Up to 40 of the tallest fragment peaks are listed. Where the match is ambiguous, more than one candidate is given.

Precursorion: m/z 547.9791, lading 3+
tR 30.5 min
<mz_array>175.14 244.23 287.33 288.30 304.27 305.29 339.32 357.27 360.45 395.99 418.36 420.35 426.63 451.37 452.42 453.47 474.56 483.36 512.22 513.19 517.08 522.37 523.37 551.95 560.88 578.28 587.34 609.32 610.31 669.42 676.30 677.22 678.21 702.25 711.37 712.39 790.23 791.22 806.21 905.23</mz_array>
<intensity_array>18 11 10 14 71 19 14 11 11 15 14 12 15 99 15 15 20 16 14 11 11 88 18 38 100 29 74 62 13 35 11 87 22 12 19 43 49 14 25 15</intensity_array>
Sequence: [+304.2054]-DSAVLDQSAK[+304.2054], probability 99%
Molecular formula: C56[13C]14H120N18[15N]2O24 | Error: -2.4 ppm | Bonds covered: 8 of 9 | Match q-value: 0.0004 | Protein match: Rab11 family-interacting protein 5 (Rab11fip5, A0A0G2K1W1) | Residues: 1251-1260 | Observed mass: 1640.915 Da | Residues whose order the peaks leave open: S2-A3
Peaks accounted for:
* 451.37 = y1 +K[+304.2054]
* 522.37 = y2 +A
* 609.32 = y3 +S
* 426.63 = y5^2+ +DQ
* 483.36 = y6^2+ +L
* 420.35 = b1 +[+304.2054]-D
* 578.28 = b3 +SA
* 677.22 = b4 +V
* 790.23 = b5 +L
* 395.99 = b5^2+
* 905.23 = b6 +D
* 517.08 = b7^2+ +Q
* 560.88 = b8^2+ +S
* 551.95 = b8-H2O^2+
* 587.34 = b9-H2O^2+
* 452.42 = y1 M+1
* 523.37 = y2 M+1
* 610.31 = y3 M+1
* 678.21 = b4 M+1
* 791.22 = b5 M+1

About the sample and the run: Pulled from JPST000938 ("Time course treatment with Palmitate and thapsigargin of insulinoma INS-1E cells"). The analysed material came from Rattus rattus. Sample details: material: INS-1E insulinoma cells; strain: INS-1E. Digestion protease: trypsin. The fragmentation method was CID, and the measurements were made on LTQ Orbitrap Velos. Low-resolution MS/MS; allow 0.5 m/z on fragment masses.